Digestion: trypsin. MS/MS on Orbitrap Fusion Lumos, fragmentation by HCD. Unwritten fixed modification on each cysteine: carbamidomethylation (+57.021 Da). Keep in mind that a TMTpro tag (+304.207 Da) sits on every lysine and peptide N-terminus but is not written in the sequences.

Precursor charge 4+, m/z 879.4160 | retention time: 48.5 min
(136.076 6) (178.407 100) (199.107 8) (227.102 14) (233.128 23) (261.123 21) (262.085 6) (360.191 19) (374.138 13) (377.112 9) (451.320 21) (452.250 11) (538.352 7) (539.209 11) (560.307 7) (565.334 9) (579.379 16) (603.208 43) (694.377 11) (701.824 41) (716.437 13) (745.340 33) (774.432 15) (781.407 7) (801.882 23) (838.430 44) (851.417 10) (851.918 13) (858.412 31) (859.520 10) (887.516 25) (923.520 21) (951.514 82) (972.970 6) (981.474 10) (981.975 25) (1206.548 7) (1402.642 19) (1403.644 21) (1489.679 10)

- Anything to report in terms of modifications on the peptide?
  Yes, list oxidation on M1 and oxidation on M9.

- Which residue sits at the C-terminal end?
  K (lysine).

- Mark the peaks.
  951.51 → b6
838.43 → b5
603.21 → int. PEM[Oxidation]ND
701.82 → y9++
745.34 → y10++
887.52 → b6-CH4SO
801.88 → y11++
233.13 → int. PY-CO
261.12 → int. PY
451.32 → y1
923.52 → a6
1403.64 → y9 13C
1402.64 → y9
360.19 → int. PYV
579.38 → y2
774.43 → b5-CH4SO
227.10 → int. PE
851.92 → y12++ 13C
374.14 → int. PEM[Oxidation]
716.44 → y3
694.38 → b3
452.25 → b1
851.42 → y12++
981.47 → y14++
1489.68 → y10
377.11 → int. M[Oxidation]ND
565.33 → b2
199.11 → int. PE-CO
560.31 → int. PYVLS
781.41 → b4
136.08 → Y immonium
262.09 → int. M[Oxidation]N

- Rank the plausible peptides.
    M[Oxidation]LESGLPEM[Oxidation]NDPYVLSPEDDDDHQK, 99%

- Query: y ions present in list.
  y1, y2, y3, y9, y10, y11, y12 and y14.

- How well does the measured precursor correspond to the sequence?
  Compared with the calculated m/z (879.4176), the error amounts to -1.8 ppm.

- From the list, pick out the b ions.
  b1, b2, b3, b4, b5 and b6.